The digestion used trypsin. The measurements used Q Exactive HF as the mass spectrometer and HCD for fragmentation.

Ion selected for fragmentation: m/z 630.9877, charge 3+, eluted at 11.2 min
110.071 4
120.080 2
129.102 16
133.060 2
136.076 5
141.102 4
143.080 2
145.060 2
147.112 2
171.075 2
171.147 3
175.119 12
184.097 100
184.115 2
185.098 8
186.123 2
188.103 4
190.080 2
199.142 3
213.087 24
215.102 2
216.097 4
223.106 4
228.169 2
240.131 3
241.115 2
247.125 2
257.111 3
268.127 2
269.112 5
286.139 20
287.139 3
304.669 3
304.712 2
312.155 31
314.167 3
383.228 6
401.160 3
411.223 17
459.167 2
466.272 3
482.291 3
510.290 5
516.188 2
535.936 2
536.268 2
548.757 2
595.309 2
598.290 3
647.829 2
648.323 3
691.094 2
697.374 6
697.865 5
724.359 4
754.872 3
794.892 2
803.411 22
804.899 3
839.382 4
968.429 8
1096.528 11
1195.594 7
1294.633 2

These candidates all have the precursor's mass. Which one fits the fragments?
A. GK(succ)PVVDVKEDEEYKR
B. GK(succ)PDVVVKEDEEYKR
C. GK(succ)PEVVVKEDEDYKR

GK(succ)PDVVVKEDEEYKR, candidate B. Tally of matched b and y ions: 13 for A, 15 for B and 5 for C.

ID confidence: firm
Peak annotations: 175.119 y1; 466.272 y3; 595.309 y4; 724.359 y5; 839.382 y6; 968.429 y7; 1096.528 y8; 548.757 y8++; 1195.594 y9; 598.290 y9++; 647.829 y10++; 697.374 y11++; 754.872 y12++; 803.411 y13++; 535.936 y13+++; 286.139 b2; 794.892 y13-NH3++; 268.127 b2-H2O; 269.112 b2-NH3; 312.155 internal PDV; 411.223 internal PDVV; 510.290 internal PDVVV; 136.076 imm(Y); 536.268 y13+++ iso1